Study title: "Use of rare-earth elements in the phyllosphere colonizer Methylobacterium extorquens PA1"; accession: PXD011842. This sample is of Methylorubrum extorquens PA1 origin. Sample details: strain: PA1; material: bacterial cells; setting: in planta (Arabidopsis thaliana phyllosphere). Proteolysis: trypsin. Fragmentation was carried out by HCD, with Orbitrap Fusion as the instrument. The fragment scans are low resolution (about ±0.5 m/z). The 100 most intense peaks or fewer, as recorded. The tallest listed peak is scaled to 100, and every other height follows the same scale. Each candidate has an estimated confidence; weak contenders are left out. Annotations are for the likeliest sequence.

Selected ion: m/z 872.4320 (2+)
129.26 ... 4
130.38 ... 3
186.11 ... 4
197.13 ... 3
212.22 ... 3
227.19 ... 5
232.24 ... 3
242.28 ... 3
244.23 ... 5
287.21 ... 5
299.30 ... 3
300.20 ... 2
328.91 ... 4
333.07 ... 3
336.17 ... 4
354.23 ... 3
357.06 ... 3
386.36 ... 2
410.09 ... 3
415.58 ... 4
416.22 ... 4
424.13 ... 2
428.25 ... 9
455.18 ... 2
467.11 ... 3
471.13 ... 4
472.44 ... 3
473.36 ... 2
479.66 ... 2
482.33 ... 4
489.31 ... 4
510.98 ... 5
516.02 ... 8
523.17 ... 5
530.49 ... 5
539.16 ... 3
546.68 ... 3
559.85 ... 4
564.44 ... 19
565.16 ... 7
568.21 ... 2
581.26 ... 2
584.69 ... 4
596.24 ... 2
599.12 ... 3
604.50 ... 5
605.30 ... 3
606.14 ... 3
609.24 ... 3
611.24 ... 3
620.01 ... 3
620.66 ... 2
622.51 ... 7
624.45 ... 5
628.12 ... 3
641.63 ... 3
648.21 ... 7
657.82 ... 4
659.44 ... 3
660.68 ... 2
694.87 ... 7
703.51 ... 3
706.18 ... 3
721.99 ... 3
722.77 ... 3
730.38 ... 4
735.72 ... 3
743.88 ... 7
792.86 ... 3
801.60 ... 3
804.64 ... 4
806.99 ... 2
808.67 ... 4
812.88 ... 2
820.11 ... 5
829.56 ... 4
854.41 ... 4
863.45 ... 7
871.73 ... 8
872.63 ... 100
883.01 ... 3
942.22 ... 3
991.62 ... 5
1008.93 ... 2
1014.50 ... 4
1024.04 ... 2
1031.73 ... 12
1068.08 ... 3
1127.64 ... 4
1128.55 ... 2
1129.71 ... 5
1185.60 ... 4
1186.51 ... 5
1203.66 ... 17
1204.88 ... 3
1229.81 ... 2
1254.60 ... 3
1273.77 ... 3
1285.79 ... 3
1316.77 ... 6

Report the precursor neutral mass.
Subtract 1.00728 from the m/z and multiply the result by 2: 1742.849 Da.

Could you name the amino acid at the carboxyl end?
Lysine, written K.

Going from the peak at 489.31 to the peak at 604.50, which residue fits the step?
The step is 115.19; aspartate (D) has residue mass 115.03 and matches it.

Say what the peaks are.
129.26 (b2), 428.25 (b5), 489.31 (y4), 604.50 (y5), 804.64 (y7), 808.67 (y16++), 863.45 (p-H2O++), 1031.73 (y10), 1203.66 (y12), 1316.77 (y13)

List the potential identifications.
GAVEALGDGGLAEDDRAK
Assignment confidence: 0.95

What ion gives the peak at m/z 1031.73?
You are looking at y10 at m/z 1031.73, which corresponds to the last 10 residues (GGLAEDDRAK), charge 1+.

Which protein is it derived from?
AsmA-like C-terminal domain-containing protein (KEC54_18655, A0AAX3WAH9), residues 233 to 250 (not unique: other genes encoding it, 2).

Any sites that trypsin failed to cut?
No cut occurred after R16, so the count is 1.